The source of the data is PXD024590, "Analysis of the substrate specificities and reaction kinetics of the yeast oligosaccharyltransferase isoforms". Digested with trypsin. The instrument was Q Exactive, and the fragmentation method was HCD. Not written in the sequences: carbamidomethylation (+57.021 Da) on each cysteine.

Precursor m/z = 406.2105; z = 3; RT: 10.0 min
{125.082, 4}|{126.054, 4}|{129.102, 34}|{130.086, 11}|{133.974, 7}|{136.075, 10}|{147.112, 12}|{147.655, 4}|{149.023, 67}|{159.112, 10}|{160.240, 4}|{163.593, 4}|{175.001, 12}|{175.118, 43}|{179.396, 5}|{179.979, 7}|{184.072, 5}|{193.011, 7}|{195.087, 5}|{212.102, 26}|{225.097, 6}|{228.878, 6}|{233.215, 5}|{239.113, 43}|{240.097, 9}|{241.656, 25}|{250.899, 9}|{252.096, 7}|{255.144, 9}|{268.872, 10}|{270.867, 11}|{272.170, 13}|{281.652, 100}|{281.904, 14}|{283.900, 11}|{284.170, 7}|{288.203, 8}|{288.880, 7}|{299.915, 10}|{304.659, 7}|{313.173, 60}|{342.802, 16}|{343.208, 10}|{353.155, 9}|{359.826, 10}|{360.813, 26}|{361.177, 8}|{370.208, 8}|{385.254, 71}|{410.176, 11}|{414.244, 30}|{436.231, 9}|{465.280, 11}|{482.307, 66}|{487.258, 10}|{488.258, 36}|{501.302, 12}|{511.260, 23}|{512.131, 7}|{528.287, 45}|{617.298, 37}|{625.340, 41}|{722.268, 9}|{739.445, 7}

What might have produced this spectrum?
1. THNGPNNPPIR (confident, 99%)

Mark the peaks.
175.118 is y1 +R, 288.203 is y2 +I, 385.254 is y3 +P, 482.307 is y4 +P, 241.656 is y4^2, 239.113 is b2 +TH, 353.155 is b3 +N, 410.176 is b4 +G, 465.280 is y4-NH3

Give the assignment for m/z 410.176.
The peak at m/z 410.176 is b4: the first 4 residues (THNG), charge 1+.

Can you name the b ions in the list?
b2, b3 and b4.